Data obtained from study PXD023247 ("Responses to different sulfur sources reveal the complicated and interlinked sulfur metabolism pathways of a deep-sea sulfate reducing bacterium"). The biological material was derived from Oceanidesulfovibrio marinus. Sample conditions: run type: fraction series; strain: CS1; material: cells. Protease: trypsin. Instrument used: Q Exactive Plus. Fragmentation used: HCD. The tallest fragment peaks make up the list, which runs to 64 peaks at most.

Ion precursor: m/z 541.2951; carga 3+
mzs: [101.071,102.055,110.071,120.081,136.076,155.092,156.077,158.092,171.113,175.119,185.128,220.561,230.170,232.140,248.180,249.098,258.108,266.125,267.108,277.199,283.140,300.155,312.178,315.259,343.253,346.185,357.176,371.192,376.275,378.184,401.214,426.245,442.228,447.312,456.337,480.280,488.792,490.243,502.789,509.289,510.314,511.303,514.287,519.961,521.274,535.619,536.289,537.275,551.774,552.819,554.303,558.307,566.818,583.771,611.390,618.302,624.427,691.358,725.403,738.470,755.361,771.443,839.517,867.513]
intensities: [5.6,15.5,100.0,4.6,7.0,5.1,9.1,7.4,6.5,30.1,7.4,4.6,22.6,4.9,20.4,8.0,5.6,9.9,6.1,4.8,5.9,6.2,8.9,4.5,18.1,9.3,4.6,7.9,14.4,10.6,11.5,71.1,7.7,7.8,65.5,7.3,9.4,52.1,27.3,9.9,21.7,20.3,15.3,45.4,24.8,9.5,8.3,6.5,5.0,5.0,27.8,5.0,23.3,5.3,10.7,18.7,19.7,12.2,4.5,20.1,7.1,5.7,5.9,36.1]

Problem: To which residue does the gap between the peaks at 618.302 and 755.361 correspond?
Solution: Delta = 137.059; match: histidine (H) (residue mass 137.059).

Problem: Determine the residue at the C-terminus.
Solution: R, arginine.

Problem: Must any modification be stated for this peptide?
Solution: Yes, namely a TMT 6/10/11-plex tag on the N-terminus and oxidation on M10.

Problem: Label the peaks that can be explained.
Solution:
y1 +R: 175.119
y4 +PM[Oxidation]A: 490.243
y5 +Q: 618.302
y6 +H: 755.361
y6²⁺: 378.184
y10²⁺: 583.771
b1 +[TMT6plex]-L: 343.253
b2 +I: 456.337
b4 +PA: 624.427
b5 +N: 738.470
b6 +E: 867.513
b7²⁺ +H: 502.789
b8²⁺ +Q: 566.818
y1-NH3: 158.092
y4-CH4SO: 426.245
y5-CH4SO: 554.303
y6-CH4SO: 691.358
y6-CH4SO²⁺: 346.185
y10-CH4SO²⁺: 551.774
b8-NH3²⁺: 558.307
a1: 315.259
a6: 839.517
prec-CH4SO³⁺: 519.961
prec-NH3³⁺: 535.619
internal-EH-H2O: 249.098
internal-HQ: 266.125
internal-EH: 267.108
internal-PAN: 283.140
imm Q: 101.071
imm E: 102.055
imm H: 110.071
whole tag: 230.170

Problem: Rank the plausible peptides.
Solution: [TMT6plex]-LIPANEHQPM[Oxidation]AR (very high)

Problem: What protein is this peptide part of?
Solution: 4Fe-4S ferredoxin (E8L03_12235, A0ABX6NM54), residues 250 to 261.

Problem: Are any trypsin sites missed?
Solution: No, none.

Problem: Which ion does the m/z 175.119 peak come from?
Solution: m/z 175.119 is due to y1, that is, the last residue (R), charge 1+.

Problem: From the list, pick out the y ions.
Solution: y1, y4, y5, y6 and y10.